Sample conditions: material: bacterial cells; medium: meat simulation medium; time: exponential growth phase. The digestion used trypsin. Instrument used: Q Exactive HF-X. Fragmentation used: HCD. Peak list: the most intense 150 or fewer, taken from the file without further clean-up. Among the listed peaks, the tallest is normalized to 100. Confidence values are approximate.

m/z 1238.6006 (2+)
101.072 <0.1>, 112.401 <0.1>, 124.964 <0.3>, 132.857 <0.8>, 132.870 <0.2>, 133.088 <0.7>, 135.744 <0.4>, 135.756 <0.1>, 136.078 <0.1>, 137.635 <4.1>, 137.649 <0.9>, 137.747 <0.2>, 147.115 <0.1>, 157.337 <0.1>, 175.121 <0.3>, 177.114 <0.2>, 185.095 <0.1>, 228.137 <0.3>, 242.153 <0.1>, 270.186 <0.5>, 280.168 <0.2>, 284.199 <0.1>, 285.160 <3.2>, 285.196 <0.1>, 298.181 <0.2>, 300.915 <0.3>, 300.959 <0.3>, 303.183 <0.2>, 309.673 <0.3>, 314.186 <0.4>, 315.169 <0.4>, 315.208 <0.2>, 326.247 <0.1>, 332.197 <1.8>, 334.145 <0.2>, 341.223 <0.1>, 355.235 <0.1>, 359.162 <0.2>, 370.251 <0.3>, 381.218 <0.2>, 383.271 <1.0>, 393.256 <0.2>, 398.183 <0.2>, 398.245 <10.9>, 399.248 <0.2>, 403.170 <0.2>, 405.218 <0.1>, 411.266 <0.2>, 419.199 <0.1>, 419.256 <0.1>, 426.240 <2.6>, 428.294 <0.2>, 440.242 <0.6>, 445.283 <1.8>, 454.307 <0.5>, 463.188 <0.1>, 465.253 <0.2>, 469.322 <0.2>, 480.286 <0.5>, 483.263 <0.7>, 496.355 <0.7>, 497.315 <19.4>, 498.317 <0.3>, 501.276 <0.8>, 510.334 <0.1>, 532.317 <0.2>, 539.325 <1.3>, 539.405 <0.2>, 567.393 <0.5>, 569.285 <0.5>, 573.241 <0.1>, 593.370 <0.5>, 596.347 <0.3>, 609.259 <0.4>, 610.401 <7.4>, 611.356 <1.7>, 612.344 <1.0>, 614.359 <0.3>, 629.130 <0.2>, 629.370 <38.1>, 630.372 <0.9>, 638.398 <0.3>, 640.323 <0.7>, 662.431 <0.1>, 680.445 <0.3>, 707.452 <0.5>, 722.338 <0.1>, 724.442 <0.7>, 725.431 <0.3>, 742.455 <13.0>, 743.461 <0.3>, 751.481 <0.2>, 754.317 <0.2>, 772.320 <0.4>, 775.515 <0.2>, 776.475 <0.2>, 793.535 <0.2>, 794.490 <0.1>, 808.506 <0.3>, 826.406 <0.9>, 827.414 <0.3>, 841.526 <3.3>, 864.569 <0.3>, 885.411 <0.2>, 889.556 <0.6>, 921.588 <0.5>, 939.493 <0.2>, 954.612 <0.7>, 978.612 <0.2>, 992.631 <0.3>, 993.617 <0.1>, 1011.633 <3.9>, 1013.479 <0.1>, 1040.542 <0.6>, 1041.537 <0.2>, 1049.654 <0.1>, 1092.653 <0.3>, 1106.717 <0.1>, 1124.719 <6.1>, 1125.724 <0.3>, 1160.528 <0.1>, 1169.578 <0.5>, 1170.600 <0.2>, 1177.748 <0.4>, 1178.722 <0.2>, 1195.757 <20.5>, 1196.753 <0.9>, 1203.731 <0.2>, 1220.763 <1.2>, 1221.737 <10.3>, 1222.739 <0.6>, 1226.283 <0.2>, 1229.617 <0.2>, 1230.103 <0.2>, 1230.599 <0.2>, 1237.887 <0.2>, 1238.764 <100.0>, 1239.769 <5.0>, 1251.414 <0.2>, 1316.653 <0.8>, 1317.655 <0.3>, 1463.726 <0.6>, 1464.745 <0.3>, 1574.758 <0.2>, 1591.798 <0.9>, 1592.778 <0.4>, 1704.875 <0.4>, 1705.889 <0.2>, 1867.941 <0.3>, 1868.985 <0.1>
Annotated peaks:
- 175.121: y1 +R
- 303.183: y2 +Q
- 440.242: y3 +H
- 569.285: y4 +E
- 640.323: y5 +A
- 826.406: y6 +W
- 939.493: y7 +I
- 1040.542: y8 +T
- 1169.578: y9 +E
- 1316.653: y10 +F
- 1463.726: y11 +F
- 1704.875: y13 +IQ
- 1867.941: y14 +Y
- 609.259: b5
- 772.320: b6 +Y
- 885.411: b7 +I
- 1013.479: b8 +Q
- 1574.758: y12-NH3
- 334.145: b3-H2O
- 463.188: b4-H2O
- 754.317: b6-H2O
- 101.072: immonium Q
- 136.078: immonium Y
- 827.414: y6 M+1
- 1041.537: y8 M+1
- 1317.655: y10 M+1
- 1705.889: y13 M+1
Matches:
  YSTEQYIQFFETIWAEHQR (90%)
PTMs: none | Chemical formula: C115H158N28O34 | Calculated mass: 2475.1495 Da | Matched intensity: 3% | Taxon: Carnobacterium divergens